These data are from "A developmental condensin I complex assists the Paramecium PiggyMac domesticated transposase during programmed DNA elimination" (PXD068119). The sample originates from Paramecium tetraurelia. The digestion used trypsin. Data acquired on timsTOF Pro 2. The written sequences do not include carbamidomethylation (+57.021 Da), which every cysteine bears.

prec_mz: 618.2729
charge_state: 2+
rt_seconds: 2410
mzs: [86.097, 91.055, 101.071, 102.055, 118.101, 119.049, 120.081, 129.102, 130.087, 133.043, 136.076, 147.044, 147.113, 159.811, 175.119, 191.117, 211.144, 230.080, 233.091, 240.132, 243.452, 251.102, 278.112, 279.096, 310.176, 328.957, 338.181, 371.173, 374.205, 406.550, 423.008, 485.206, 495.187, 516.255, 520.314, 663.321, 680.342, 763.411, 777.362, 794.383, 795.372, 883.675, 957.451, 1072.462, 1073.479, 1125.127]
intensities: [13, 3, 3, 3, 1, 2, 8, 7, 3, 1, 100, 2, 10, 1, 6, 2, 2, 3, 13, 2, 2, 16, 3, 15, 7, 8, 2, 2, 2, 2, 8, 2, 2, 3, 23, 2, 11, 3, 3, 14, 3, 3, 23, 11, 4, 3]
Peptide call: YDYNCPLYK
Reliability: secure, 99%
Next best: none found
Theoretical neutral mass: 1234.5329 Da
Error: -1.3 ppm
Backbone bonds with an ion: 7 of 8
Observed mass: 1234.531 Da
Fragment ions: 86.097 (L/I immonium) | 129.102 (y1-H2O) | 130.087 (y1-NH3) | 133.043 (C(cam) immonium) | 136.076 (Y immonium) | 147.113 (y1) | 211.144 (PL internal) | 251.102 (a2) | 278.112 (YN internal) | 279.096 (b2) | 310.176 (y2) | 371.173 (CPL internal) | 374.205 (PLY internal) | 520.314 (y4) | 663.321 (y5-NH3) | 680.342 (y5) | 777.362 (y6-NH3) | 794.383 (y6) | 957.451 (y7) | 1072.462 (y8)